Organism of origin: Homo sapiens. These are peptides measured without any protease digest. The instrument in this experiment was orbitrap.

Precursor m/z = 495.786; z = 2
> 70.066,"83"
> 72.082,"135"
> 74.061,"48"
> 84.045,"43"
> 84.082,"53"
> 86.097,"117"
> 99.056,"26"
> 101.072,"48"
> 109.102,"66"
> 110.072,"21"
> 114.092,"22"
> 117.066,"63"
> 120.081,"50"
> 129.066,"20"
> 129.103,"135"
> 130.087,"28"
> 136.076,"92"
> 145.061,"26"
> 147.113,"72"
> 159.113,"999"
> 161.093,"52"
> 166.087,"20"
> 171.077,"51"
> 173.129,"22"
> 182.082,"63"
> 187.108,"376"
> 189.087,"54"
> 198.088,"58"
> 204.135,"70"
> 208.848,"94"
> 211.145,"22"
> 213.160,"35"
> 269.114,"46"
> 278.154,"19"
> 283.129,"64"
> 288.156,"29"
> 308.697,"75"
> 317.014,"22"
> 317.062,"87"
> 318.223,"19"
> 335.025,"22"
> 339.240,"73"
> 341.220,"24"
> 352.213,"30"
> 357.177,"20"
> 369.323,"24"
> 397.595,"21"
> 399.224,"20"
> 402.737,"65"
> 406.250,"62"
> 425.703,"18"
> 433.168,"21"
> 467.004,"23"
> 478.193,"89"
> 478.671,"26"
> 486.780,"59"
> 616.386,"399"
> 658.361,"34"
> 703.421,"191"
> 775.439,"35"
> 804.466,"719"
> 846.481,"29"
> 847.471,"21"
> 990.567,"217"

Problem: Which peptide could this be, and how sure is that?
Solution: SVTSPIKMK [0.99]

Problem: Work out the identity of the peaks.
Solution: {"147.11": "y1", "278.15": "y2", "406.25": "y3", "616.39": "y5", "308.70": "y5^2+", "703.42": "y6", "352.21": "y6^2+", "804.47": "y7", "402.74": "y7^2+", "187.11": "b2", "288.16": "b3", "129.10": "y1-H2O", "130.09": "y1-NH3", "357.18": "b4-H2O", "159.11": "a2", "486.78": "prec-H2O^2+", "990.57": "prec", "161.09": "internal TS-CO", "171.08": "internal TS-H2O", "189.09": "internal TS", "211.15": "internal PI", "339.24": "internal PIK", "399.22": "internal TSPI", "70.07": "imm P", "72.08": "imm V", "74.06": "imm T", "84.08": "imm K-NH3", "86.10": "imm L/I"}